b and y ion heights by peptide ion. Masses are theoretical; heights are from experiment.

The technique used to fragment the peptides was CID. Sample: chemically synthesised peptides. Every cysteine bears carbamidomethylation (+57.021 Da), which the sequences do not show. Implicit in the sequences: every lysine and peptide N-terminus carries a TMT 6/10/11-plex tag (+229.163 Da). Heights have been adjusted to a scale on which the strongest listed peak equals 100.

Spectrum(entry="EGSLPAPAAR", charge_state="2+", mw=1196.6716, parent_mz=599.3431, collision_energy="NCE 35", mz=np.array([175.1190, 246.1561, 317.1932, 359.2128, 414.2459, 416.2343, 485.2831, 503.2663, 582.3358, 616.3503, 695.4199, 713.4031, 782.4519, 784.4402, 839.4734, 952.5301, 1023.5672]), intensity=np.array([8, 2, 1, 27, 15, 12, 20, 55, 81, 77, 19, 12, 14, 100, 65, 20, 27]), label=["y1", "y2", "y3", "b1", "y4", "b2", "y5", "b3", "y6", "b4", "y7", "b5", "y8", "b6", "y9", "b8", "b9"])

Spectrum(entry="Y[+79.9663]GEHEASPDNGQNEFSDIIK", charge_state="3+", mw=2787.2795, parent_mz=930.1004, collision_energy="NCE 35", mz=np.array([359.2390, 376.2757, 398.6651, 463.1863, 473.1999, 476.2893, 489.3598, 498.7049, 530.2213, 542.2209, 590.7473, 602.4438, 648.2608, 659.2639, 661.8613, 690.3721, 705.2822, 717.4708, 733.7930, 747.3935, 796.3228, 797.8223, 804.5028, 853.4333, 854.8438, 896.9494, 919.3651, 951.5712, 992.8992, 996.4025, 1036.4153, 1065.5187, 1080.6139, 1083.4346, 1093.9287, 1130.0400, 1150.4707, 1158.5507, 1180.4873, 1194.6567, 1207.0128, 1295.5143, 1322.7153, 1379.7368, 1409.5573, 1466.5786, 1493.7798, 1594.6372, 1705.8595]), intensity=np.array([2, 40, 3, 6, 8, 2, 28, 5, 3, 6, 3, 25, 14, 9, 3, 5, 11, 18, 8, 6, 20, 25, 37, 51, 18, 100, 7, 27, 14, 26, 5, 52, 13, 14, 37, 3, 23, 7, 1, 18, 13, 9, 4, 7, 3, 3, 6, 2, 4]), label=["y4++", "y1", "b4++", "b5++", "b1", "y6++", "y2", "b6++", "b2", "b7++", "b8++", "y3", "b9++", "b3", "y9++", "y10++", "b10++", "y4", "b11++", "y11++", "b4", "b12++", "y5", "y13++", "b13++", "y14++", "b14++", "y6", "b15++", "b6", "b16++", "y17++", "y7", "b7", "b17++", "y18++", "b18++", "y19++", "b8", "y8", "b19++", "b9", "y9", "y10", "b10", "b11", "y11", "b12", "y13"])

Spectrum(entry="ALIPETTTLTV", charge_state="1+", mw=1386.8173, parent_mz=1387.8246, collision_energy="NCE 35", mz=np.array([414.2914, 527.3754, 624.4282, 753.4708, 854.5185, 861.4564, 955.5662, 974.5405, 1056.6139, 1087.6245, 1169.6979, 1270.7456]), intensity=np.array([22, 96, 1, 23, 19, 33, 26, 5, 49, 2, 100, 91]), label=["b2", "b3", "b4", "b5", "b6", "y8", "b7", "y9", "b8", "y10", "b9", "b10"])

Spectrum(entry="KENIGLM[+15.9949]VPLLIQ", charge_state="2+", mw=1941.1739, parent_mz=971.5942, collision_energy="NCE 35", mz=np.array([583.3813, 587.4281, 630.8729, 680.4072, 682.4498, 716.4707, 728.9335, 785.4756, 829.4852, 830.5136, 842.0176, 898.5596, 942.5693, 943.5977, 1000.6191, 1113.7032, 1260.7386, 1359.8070, 1569.9438, 1683.0280]), intensity=np.array([12, 1, 17, 48, 2, 2, 5, 48, 2, 2, 100, 63, 2, 5, 2, 6, 8, 36, 2, 2]), label=["y5", "b1", "b7++", "b8++", "y6", "b2", "b9++", "b10++", "y7", "b3", "b11++", "b12++", "y8", "b4", "b5", "b6", "b7", "b8", "b10", "b11"])

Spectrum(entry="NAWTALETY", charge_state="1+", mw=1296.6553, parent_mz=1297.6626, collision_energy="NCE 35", mz=np.array([415.2502, 601.3296, 702.3773, 773.4144, 886.4984, 1015.5410, 1116.5887]), intensity=np.array([9, 20, 28, 48, 58, 100, 52]), label=["b2", "b3", "b4", "b5", "b6", "b7", "b8"])

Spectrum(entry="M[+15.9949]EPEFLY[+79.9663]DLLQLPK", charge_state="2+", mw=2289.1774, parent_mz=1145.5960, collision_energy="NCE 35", mz=np.array([376.2757, 377.2056, 473.3285, 506.2482, 586.4125, 603.3010, 706.3936, 714.4711, 732.3436, 779.9278, 827.5552, 844.4491, 879.4120, 892.9755, 940.6393, 957.4968, 992.4960, 1055.6663, 1235.5258, 1298.6959, 1350.5526, 1411.7799, 1463.6367, 1558.8484, 1576.7208, 1687.8910, 1704.7793, 1784.9437, 1817.8634, 1913.9863, 1914.9161]), intensity=np.array([18, 6, 100, 17, 25, 6, 1, 21, 13, 3, 10, 3, 10, 4, 38, 7, 11, 16, 9, 8, 25, 8, 9, 15, 19, 4, 25, 30, 41, 3, 2]), label=["y1", "b1", "y2", "b2", "y3", "b3", "y9++", "y4", "b4", "y10++", "y5", "y11++", "b5", "y12++", "y6", "y13++", "b6", "y7", "b7", "y8", "b8", "y9", "b9", "y10", "b10", "y11", "b11", "y12", "b12", "y13", "b13"])

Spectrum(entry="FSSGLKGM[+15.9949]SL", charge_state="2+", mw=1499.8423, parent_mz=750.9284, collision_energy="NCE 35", mz=np.array([377.2386, 464.2707, 539.8367, 551.3027, 568.3474, 608.3242, 641.8651, 685.3812, 721.4082, 780.4487, 893.5328, 950.5542, 1037.5863, 1078.6661, 1124.6183, 1135.6876, 1282.7230]), intensity=np.array([35, 23, 100, 16, 38, 13, 61, 47, 38, 12, 6, 16, 17, 5, 33, 3, 26]), label=["b1", "b2", "b6++", "b3", "b7++", "b4", "b8++", "b9++", "b5", "y5", "y6", "y7", "y8", "b6", "y9", "b7", "b8"])

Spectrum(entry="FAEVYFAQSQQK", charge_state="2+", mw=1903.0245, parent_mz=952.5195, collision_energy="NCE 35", mz=np.array([376.2757, 377.2386, 448.2757, 504.3343, 577.3184, 614.8298, 632.3929, 676.3867, 719.4249, 839.4501, 847.4835, 918.5206, 986.5185, 1057.5555, 1065.5890, 1185.6141, 1228.6523, 1272.6462, 1327.7208, 1400.7048, 1456.7633, 1527.8004, 1528.7633]), intensity=np.array([19, 25, 23, 18, 100, 3, 15, 82, 51, 76, 36, 66, 47, 41, 71, 32, 93, 11, 44, 8, 23, 28, 27]), label=["y1", "b1", "b2", "y2", "b3", "y8++", "y3", "b4", "y4", "b5", "y5", "y6", "b6", "b7", "y7", "b8", "y8", "b9", "y9", "b10", "y10", "y11", "b11"])

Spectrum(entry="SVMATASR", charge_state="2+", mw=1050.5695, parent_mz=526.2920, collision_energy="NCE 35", mz=np.array([175.1190, 217.6215, 262.1510, 317.2022, 318.6603, 333.1881, 416.2707, 434.2358, 505.2729, 547.3112, 618.3483, 636.3134, 719.3959, 735.3818, 790.4330, 877.4651]), intensity=np.array([39, 2, 5, 47, 1, 6, 49, 18, 92, 46, 100, 66, 88, 64, 91, 80]), label=["y1", "y4++", "y2", "b1", "y6++", "y3", "b2", "y4", "y5", "b3", "b4", "y6", "b5", "y7", "b6", "b7"])

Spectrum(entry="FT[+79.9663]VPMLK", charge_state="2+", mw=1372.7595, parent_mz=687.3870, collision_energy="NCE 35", mz=np.array([376.2757, 377.2386, 489.3598, 558.2526, 620.4003, 657.3210, 717.4531, 816.5215, 885.4143, 997.5355, 998.4984]), intensity=np.array([9, 8, 5, 17, 3, 13, 100, 81, 1, 1, 3]), label=["y1", "b1", "y2", "b2", "y3", "b3", "y4", "y5", "b5", "y6", "b6"])

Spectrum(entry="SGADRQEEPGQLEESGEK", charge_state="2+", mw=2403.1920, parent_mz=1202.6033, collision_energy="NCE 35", mz=np.array([376.2757, 445.2608, 505.3183, 560.2878, 562.3398, 649.3718, 716.3889, 778.4144, 813.8997, 844.4474, 878.4210, 907.4570, 922.9630, 950.4478, 973.4901, 980.4765, 1014.9690, 1015.9951, 1020.5411, 1044.5057, 1102.5326, 1148.5996, 1205.6211, 1256.6068, 1302.6738, 1384.6654, 1431.7164, 1497.7495, 1560.7590, 1626.7921, 1688.8176, 1755.8347, 1842.8667, 1844.9187, 1899.8882, 1959.9457]), intensity=np.array([8, 1, 2, 22, 6, 22, 5, 18, 3, 4, 2, 11, 61, 2, 31, 3, 6, 7, 11, 7, 79, 24, 3, 5, 100, 11, 20, 8, 5, 22, 7, 25, 4, 24, 2, 1]), label=["y1", "b3", "y2", "b4", "y3", "y4", "b5", "y5", "b13++", "b6", "b14++", "y6", "y14++", "b16++", "b7", "y15++", "b17++", "y16++", "y7", "y17++", "b8", "y8", "y9", "b10", "y10", "b11", "y11", "b12", "y12", "b13", "y13", "b14", "b15", "y14", "b16", "y15"])

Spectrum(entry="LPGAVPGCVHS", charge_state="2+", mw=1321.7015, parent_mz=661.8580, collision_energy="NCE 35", mz=np.array([243.1088, 342.1772, 343.2543, 497.3285, 502.2079, 559.2293, 568.3656, 609.3367, 656.2820, 667.4340, 755.3505, 764.4868, 821.5082, 826.3876, 883.4091, 980.4619, 981.5389, 1080.6073]), intensity=np.array([16, 5, 63, 4, 3, 4, 51, 100, 9, 74, 4, 1, 4, 1, 1, 61, 58, 74]), label=["y2", "y3", "b1", "b3", "y4", "y5", "b4", "b10++", "y6", "b5", "y7", "b6", "b7", "y8", "y9", "y10", "b8", "b9"])

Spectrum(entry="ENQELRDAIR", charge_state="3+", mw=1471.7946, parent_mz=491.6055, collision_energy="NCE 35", mz=np.array([175.1190, 288.2030, 359.2401, 372.2298, 473.2557, 474.2671, 500.7803, 557.8018, 593.3067, 601.3143, 649.8488, 730.3569, 843.4410]), intensity=np.array([8, 2, 23, 100, 4, 10, 3, 35, 16, 7, 24, 35, 1]), label=["y1", "y2", "y3", "y6++", "b2", "y4", "y8++", "y9++", "b8++", "b3", "b9++", "b4", "b5"])